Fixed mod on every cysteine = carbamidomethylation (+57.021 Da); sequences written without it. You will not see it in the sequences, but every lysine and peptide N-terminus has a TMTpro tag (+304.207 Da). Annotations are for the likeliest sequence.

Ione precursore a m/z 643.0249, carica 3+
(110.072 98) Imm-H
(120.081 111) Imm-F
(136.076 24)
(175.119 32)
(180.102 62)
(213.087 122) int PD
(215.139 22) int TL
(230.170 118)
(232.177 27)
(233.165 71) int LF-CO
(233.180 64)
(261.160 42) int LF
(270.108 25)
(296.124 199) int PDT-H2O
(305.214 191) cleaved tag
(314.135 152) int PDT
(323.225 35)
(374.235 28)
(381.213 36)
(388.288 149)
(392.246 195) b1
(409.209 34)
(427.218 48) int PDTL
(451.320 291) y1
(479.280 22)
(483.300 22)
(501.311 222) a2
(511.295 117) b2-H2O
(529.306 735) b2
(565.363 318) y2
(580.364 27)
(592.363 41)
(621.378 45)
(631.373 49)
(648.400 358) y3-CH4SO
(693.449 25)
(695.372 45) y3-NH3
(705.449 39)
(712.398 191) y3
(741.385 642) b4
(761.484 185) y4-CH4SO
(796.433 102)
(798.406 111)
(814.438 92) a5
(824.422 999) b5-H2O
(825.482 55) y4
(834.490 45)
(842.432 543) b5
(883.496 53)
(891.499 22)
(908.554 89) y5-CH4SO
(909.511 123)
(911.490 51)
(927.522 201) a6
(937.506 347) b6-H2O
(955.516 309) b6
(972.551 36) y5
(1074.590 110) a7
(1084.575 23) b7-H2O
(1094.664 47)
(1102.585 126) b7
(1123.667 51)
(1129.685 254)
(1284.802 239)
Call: SHPDTLFIM[+15.9949]NK (very high, 99%)
Mods: oxidation on M9
Chemical formula: C74[13C]14H141N17[15N]4O24S
Monoisotopic mass: 1926.0530 Da
Matched intensity: 78%
Bonds covered: 9 of 10
Protein match: Large ribosomal subunit protein mL39 (MRPL39, A0A9F2RC17)
Species: Python bivittatus
Order not fixed by the main ion series: P3-D4

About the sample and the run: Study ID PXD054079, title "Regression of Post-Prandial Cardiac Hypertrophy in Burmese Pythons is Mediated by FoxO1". Sample organism: Python bivittatus. The digestion used trypsin. Spectra from Q Exactive HF-X. Note that fragments of known charge are reported as if singly charged.